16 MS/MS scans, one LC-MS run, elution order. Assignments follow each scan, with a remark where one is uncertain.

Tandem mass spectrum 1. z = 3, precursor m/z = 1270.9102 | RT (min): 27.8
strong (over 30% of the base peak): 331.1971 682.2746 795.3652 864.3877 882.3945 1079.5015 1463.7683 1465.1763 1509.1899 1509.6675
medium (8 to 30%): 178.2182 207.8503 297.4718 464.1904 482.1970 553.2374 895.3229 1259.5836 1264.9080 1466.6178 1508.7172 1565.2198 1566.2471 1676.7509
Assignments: nothing assigned
Best match: no confident match

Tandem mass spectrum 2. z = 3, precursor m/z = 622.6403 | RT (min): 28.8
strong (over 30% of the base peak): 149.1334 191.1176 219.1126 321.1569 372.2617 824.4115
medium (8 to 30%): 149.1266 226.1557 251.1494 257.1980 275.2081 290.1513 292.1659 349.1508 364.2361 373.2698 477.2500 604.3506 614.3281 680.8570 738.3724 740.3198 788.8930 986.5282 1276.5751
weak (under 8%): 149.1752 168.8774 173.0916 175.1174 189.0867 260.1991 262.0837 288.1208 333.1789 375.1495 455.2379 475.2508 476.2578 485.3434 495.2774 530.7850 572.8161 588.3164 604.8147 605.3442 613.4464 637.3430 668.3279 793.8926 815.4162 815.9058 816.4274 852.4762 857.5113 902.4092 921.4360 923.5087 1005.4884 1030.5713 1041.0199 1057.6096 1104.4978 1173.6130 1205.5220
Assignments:
y2+ 275.2081
y3+ 372.2617
y4+ 485.3434
y5+ 613.4464
y7+ 857.5113
y9+ 1057.6096
y11++ 637.3430
y12++ 680.8570
y13++ 738.3724
y14++ 788.8930
y15++ 824.4115
b2+ 219.1126
b3+ 290.1513
y2-H2O+ 257.1980
y15-H2O++ 815.4162
y15-NH3++ 815.9058
a2+ 191.1176
AT internal 173.0916
ST internal 189.0867
PK internal 226.1557
ATD internal 288.1208
Best match: AFATDSTDAEEDKIPKK, 99%

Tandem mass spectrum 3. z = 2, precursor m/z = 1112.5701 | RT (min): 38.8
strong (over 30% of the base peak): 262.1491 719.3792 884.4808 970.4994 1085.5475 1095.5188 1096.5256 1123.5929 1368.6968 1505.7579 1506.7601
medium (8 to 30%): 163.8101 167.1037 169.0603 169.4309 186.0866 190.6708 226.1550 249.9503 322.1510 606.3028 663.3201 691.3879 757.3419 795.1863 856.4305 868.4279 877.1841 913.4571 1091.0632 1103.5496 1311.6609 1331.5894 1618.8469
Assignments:
y7+ 663.3201
y11+ 1123.5929
y14+ 1368.6968
y15+ 1505.7579
y19++ 970.4994
b2+ 186.0866
b6+ 606.3028
b7+ 719.3792
b8+ 856.4305
b9+ 913.4571
b13+ 1311.6609
b16+ 1618.8469
b2-NH3+ 169.0603
a7+ 691.3879
p-H2O++ 1103.5496
PSH internal 322.1510
y15+ 13C 1506.7601
Best match: GQVPSHLHGSTPIHLGATAGMR, 90%

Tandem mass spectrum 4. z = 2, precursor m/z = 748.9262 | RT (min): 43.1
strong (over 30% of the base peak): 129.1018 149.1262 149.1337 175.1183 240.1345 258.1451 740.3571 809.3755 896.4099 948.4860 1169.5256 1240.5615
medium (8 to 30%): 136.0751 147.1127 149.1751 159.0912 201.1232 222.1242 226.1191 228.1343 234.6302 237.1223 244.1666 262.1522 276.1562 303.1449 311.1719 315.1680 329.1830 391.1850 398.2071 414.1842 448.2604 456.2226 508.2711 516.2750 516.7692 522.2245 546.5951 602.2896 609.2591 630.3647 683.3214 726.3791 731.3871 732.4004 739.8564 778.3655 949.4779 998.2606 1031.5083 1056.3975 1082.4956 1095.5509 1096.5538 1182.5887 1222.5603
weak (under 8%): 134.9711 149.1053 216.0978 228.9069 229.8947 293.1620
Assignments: nothing assigned
Best match: none found
Part of the spectrum fits: EKASWSSLSMDEK/2 at m/z 749.35, with y1+ 147.1127, b2+ 258.1451, y2+ 276.1562, b3+ 329.1830, y3+ 391.1850, y4+ 522.2245, b5+ 602.2896, y5+ 609.2591, y7+ 809.3755

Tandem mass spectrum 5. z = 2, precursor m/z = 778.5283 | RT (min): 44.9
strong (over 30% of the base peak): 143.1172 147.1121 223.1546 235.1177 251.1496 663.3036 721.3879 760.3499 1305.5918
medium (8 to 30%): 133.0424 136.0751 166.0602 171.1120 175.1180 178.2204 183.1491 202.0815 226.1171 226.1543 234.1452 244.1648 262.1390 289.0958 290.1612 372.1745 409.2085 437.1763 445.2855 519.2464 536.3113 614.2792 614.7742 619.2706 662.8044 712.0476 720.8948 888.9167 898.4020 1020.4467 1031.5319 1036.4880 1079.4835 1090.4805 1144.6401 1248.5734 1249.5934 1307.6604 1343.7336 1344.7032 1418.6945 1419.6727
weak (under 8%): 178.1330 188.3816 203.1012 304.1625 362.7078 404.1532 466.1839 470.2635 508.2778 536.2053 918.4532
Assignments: nothing assigned
Best match: unassigned

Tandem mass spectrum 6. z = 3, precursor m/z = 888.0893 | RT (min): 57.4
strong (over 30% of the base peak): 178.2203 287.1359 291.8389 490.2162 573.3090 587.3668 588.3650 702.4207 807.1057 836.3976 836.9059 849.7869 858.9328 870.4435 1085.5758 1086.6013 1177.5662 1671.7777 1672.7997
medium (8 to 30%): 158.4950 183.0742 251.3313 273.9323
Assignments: nothing assigned
Best match: not identified

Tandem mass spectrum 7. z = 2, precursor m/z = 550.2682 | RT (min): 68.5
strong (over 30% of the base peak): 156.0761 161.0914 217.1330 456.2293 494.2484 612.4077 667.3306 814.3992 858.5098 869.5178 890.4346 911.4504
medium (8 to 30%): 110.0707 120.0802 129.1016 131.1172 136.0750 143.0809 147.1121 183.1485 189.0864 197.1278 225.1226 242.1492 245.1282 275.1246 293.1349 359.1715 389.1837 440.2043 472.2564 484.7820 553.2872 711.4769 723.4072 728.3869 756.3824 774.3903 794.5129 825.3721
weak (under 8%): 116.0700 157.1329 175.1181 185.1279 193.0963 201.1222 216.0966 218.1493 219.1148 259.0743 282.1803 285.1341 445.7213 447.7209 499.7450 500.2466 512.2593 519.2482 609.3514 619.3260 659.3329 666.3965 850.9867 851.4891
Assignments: nothing assigned
Best match: unassigned

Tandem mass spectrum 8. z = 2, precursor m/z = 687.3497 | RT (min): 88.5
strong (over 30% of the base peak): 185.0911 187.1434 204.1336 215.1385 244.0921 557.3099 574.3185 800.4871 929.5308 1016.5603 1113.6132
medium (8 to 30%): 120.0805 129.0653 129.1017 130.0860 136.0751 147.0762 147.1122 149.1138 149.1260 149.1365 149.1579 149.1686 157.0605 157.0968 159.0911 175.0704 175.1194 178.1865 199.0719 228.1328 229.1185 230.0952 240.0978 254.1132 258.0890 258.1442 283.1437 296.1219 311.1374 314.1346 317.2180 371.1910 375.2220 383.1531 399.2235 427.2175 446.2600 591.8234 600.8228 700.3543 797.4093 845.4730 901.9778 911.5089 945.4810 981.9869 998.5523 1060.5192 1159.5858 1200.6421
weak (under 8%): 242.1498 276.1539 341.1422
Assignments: nothing assigned
Best match: no confident match

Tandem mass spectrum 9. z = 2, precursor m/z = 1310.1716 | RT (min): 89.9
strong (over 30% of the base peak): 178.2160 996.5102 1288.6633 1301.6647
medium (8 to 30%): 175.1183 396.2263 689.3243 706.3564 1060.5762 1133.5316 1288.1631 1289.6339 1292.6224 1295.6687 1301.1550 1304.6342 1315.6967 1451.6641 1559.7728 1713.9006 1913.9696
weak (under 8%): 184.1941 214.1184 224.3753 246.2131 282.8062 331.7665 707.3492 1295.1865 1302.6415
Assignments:
y1+ 175.1183
y6+ 706.3564
y12+ 1304.6342
y15+ 1559.7728
y18++ 996.5102
b2+ 214.1184
b9+ 1060.5762
b12+ 1315.6967
b16+ 1713.9006
b18+ 1913.9696
y6-NH3+ 689.3243
b4-H2O+ 396.2263
p-H2O++ 1301.1550
p-NH3++ 1301.6647
Best match: VNVTVDYIRPASPATETVPAFSER, 90%

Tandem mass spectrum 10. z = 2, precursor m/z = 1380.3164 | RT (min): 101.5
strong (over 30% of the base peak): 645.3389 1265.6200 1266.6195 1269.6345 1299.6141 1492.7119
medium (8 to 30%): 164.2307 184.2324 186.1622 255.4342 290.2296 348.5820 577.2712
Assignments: nothing assigned
Best match: unassigned

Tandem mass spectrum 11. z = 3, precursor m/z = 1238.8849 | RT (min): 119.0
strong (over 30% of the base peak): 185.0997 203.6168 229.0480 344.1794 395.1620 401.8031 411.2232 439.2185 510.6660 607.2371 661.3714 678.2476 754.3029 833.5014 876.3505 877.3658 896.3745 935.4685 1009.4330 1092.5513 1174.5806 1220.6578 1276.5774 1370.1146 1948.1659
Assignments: nothing assigned
Best match: unidentified

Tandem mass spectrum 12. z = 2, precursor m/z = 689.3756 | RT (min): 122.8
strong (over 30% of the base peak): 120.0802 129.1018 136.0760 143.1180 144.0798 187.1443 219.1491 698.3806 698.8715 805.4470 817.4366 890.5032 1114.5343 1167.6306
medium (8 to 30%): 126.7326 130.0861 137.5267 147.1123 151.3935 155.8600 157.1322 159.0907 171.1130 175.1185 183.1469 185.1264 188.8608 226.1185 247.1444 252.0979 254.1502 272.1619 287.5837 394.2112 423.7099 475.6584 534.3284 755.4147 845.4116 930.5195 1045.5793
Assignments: nothing assigned
Best match: unassigned

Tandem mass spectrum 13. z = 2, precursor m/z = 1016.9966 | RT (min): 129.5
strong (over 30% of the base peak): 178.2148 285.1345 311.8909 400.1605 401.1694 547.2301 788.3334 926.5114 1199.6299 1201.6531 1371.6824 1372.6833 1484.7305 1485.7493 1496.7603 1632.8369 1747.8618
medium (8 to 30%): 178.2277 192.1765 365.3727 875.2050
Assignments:
y14+ 1632.8369
y15+ 1747.8618
b4+ 401.1694
b13+ 1484.7305
Best match: EVGDWRKNIDALSGMEGR, 50%; else ERDAAPAERGKPATYTGDK, 5%
The fragments do not clearly separate these candidates.
Looks chimeric with: FHDFLGDSWGILFSHPR/2 at m/z 1015.99, with b2+ 285.1345, b3+ 400.1605, b4+ 547.2301, y10+ 1199.6299, y12+ 1371.6824

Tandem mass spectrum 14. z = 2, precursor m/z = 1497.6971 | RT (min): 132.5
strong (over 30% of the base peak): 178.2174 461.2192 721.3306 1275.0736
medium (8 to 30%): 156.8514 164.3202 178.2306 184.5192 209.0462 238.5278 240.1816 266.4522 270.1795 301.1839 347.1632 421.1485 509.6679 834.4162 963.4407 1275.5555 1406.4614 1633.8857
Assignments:
y3+ 301.1839
y4+ 461.2192
y6+ 721.3306
y7+ 834.4162
Best match: YLGIPGDKEYC(cam)ISSDDLFSLPYC(cam)PGK, 60%

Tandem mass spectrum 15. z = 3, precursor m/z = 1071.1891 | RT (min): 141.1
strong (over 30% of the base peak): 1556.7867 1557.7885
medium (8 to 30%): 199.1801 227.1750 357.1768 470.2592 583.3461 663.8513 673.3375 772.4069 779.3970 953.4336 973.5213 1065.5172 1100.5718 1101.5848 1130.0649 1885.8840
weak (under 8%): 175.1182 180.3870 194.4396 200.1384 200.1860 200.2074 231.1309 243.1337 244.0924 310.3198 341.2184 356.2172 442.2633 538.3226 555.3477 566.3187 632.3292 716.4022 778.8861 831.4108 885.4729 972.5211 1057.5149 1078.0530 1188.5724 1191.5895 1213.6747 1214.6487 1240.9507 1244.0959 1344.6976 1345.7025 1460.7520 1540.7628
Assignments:
y1+ 175.1182
y6+ 831.4108
y8+ 1057.5149
y10++ 663.8513
y18++ 1130.0649
b8+ 953.4336
b16+ 1885.8840
b18++ 1078.0530
p-NH3+++ 1065.5172
Best match: (pyro)-QNRDEVLDNLLAFVC(cam)DIRPEIHENYR, 60%
Looks chimeric with: LLENIPDMLQSLVGQQNAR/2 at m/z 1070.06, with b2+ 227.1750, b3+ 356.2172, b4+ 470.2592, b5+ 583.3461, y6+ 673.3375, y7+ 772.4069, y9+ 972.5211, y11+ 1213.6747, y14+ 1556.7867

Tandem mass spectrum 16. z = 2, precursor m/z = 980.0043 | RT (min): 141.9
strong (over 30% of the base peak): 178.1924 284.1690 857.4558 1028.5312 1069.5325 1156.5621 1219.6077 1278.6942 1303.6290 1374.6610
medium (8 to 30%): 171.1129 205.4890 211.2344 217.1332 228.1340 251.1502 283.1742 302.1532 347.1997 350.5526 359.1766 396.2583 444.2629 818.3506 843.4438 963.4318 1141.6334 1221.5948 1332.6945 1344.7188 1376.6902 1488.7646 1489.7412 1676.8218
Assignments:
y3+ 347.1997
y7+ 857.4558
y9+ 1069.5325
y10+ 1156.5621
y11+ 1303.6290
y12+ 1374.6610
b2+ 171.1129
GIG internal 228.1340
IGM internal 302.1532
GIGM internal 359.1766
Best match: IGIGMLAFSPDSYFLATR, 90%

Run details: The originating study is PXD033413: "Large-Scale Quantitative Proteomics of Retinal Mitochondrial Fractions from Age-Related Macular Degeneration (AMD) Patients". Organism(s): Homo sapiens. Digestion enzyme: trypsin. Mass spectrometer: Orbitrap Fusion Lumos.